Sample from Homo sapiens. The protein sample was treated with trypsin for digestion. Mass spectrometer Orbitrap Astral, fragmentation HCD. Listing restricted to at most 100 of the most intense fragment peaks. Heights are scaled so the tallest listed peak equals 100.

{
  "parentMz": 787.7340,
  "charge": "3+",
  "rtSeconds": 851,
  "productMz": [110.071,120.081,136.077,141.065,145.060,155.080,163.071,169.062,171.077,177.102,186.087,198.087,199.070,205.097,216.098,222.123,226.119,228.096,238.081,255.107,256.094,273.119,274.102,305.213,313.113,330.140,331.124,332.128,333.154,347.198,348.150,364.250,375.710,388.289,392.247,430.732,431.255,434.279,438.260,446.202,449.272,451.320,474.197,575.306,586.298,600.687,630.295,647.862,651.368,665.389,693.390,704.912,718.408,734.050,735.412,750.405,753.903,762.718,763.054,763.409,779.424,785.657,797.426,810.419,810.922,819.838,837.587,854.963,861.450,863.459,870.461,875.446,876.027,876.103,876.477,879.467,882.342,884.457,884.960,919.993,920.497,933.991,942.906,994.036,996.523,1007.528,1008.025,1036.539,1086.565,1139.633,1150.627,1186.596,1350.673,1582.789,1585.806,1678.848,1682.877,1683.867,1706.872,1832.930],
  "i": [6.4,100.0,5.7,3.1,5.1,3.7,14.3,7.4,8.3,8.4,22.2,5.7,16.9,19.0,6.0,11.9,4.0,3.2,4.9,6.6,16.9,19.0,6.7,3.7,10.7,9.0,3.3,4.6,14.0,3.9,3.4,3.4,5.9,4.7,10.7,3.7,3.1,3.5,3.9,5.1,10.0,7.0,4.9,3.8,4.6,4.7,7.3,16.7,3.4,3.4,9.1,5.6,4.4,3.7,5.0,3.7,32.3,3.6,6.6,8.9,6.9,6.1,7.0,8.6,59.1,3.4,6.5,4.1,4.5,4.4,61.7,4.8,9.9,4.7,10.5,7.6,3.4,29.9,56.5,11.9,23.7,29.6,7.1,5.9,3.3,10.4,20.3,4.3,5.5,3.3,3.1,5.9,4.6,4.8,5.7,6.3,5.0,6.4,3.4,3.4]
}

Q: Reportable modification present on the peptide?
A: Yes, the peptide has a TMTpro tag on the N-terminus.

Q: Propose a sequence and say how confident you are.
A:
  (+304.21)-SGPFGQIFRPDNFVFGQSG (99%)

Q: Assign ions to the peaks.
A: imm. F 120.081; y2-H2O 145.060; y2 163.071; y3-H2O 273.119; y3-NH3 274.102; cleaved tag 305.213; y4-H2O 330.140; y4-NH3 331.124; int. FGQ 333.154; y4 348.150; a1 364.250; b1 392.247; b2-H2O 431.255; b2 449.272; int. PDNF 474.197; b9²⁺ 647.862; a4 665.389; b4 693.390; b5 750.405; b11²⁺ 753.903; b12²⁺ 810.922; b6-NH3 861.450; b13-H2O²⁺ 875.446; b13²⁺ 884.457; b13²⁺ 13C 884.960; b14²⁺ 933.991; b15²⁺ 1007.528; b15²⁺ 13C 1008.025

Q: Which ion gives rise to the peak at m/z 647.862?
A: The ion b9²⁺ gives the peak at m/z 647.862; it corresponds to the first 9 residues (SGPFGQIFR), charge 2+.

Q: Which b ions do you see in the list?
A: b1, b2, b4, b5, b9, b11, b12, b13, b14 and b15.

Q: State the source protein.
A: Tubulin beta-4A chain (TUBB4A, P04350), residues 78 to 96; the same sequence is also encoded elsewhere (other genes: 4).